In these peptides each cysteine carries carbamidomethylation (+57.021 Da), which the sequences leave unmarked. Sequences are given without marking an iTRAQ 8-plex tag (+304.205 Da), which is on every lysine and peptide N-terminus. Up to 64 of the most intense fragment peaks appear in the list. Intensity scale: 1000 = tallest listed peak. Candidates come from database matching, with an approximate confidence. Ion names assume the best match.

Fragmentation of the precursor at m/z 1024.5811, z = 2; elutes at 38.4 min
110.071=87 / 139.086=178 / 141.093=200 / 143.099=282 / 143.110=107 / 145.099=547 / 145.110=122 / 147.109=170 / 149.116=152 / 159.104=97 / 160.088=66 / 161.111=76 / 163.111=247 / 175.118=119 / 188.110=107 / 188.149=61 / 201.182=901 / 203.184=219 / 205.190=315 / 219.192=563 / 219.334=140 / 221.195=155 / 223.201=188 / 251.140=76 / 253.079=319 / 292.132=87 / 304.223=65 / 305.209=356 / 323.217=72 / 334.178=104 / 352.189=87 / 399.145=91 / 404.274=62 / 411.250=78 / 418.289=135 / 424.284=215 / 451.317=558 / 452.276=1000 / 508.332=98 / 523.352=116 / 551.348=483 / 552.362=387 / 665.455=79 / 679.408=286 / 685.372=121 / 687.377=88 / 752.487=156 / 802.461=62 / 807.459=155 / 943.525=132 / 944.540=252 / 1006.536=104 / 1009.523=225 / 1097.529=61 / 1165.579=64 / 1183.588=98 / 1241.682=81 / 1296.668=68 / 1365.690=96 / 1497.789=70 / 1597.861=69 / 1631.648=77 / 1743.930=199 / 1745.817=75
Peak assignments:
y1 451.317
y2 552.362
y3 665.455
y4 752.487
y9 1241.682
y10²⁺ 685.372
y11 1497.789
b1 452.276
b2 551.348
b3 679.408
b4 807.459
b6 1009.523
b8 1183.588
b9 1296.668
b12 1597.861
b8-H2O 1165.579
b10-H2O 1365.690
a1 424.284
a2 523.352
Interpretation: FVQQSDSSLSITK - very high, 99%
Mods: only the fixed ones | Formula: C76[13C]14H150N22[15N]2O29 | Precursor mass error: +3.2 ppm | Backbone bonds with an ion: 10 of 12 | Source protein: Neuroglian (C7M84_016522, A0A3R7PG69) | Order taken from the database: S5-D6

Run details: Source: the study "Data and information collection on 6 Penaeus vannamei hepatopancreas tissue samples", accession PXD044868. The biological source of the sample is Penaeus vannamei. Recorded for this sample: material: hepatopancreas; treatment: white spot syndrome virus infection; time: 12 h post infection. Protein cleavage by trypsin. Instrument: Q Exactive HF.